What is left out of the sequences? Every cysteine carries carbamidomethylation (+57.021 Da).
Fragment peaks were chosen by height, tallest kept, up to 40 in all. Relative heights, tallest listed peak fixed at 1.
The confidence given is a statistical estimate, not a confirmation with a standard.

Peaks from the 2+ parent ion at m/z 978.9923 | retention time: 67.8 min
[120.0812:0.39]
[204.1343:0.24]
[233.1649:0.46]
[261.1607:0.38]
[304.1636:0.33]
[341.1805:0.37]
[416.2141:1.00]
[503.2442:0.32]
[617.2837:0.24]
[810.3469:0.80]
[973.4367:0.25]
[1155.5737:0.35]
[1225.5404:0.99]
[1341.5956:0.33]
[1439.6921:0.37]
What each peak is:
204.1343 → y2 +GK
416.2141 → y4 +PD
503.2442 → y5 +S
810.3469 → y7 +CF
1225.5404 → y11
1439.6921 → y13 +TI
261.1607 → b2 +LF
233.1649 → a2
120.0812 → Imm-F
Proposed peptide: LFSGITITNSICFSPDGK
Chance of being right: 90%
Formula: C87H137N21O28S
Mass error: +1.9 ppm
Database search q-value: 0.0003
From protein: Smp-30/Cgr1 family protein, hypothetical (BruAb1_2105, Q57AD2)
Precursor neutral mass: 1955.970 Da
Order not fixed by the main ion series: L1-F2, S3-I5, T6-I7, T8-I11, C12-F13, P15-D16, G17-K18

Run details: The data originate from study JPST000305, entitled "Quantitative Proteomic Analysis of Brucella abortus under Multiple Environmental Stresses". The sample material stems from Brucella abortus. The sample: strain: 104-M; material: cells. Peptides were generated by digestion with trypsin. Mass spectrometer: Q Exactive.